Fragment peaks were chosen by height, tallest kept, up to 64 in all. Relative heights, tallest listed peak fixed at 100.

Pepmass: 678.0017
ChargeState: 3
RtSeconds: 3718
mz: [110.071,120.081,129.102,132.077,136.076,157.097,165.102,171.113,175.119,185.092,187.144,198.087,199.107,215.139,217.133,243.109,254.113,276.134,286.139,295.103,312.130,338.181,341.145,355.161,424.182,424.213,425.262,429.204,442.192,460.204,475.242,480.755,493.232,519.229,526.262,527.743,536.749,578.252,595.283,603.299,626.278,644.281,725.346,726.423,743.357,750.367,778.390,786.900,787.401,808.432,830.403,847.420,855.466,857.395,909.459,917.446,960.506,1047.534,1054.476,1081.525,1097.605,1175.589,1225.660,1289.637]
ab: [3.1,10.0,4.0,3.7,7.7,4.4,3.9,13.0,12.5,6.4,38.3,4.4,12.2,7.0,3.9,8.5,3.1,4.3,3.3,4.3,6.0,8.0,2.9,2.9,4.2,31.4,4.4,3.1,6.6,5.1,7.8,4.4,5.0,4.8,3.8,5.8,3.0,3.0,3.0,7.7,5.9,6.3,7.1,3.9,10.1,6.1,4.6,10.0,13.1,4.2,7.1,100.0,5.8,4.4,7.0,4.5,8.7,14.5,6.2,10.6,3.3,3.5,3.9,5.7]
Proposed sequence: TPSSSPSVNQSLPFQHYR
Chance of being right: 95%
PTMs: none; Formula: C89H134N26O29; Monoisotopic mass: 2030.9810 Da; Explained intensity: 70%; Bond coverage: 14 of 17; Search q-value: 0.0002; Protein: GTPase-activating protein (A0A0F7ST02); Taxon: Phaffia rhodozyma; Neutral mass: 2030.983 Da
Fragment assignments: 110.071 (H immonium); 120.081 (F immonium); 136.076 (Y immonium); 157.097 (internal-PS-CO); 171.113 (a2); 175.119 (y1); 185.092 (internal-PS); 199.107 (b2); 243.109 (internal-NQ); 276.134 (internal-FQ); 286.139 (b3); 338.181 (y2); 355.161 (b4-H2O); 424.213 (y6++); 442.192 (b5-H2O); 460.204 (b5); 475.242 (y3); 480.755 (y7++); 526.262 (internal-PSVNQ); 603.299 (y4); 626.278 (b7-H2O); 644.281 (b7); 725.346 (b8-H2O); 743.357 (b8); 750.367 (y5); 778.390 (y13-NH3++); 786.900 (y13++); 787.401 (y13++ isotope); 847.420 (y6); 857.395 (b9); 917.446 (y16++); 960.506 (y7); 1047.534 (y8); 1054.476 (b11-H2O); 1175.589 (y9); 1289.637 (y10)

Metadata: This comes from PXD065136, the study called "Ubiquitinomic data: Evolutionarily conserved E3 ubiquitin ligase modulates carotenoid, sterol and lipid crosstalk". The analysed material came from Phaffia rhodozyma. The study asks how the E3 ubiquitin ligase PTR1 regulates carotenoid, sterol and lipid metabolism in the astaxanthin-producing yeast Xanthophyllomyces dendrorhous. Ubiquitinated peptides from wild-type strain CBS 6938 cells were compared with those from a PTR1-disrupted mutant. The proteins were cleaved with trypsin. The peptide ions were fragmented by HCD; the mass spectrometer was Q Exactive HF-X.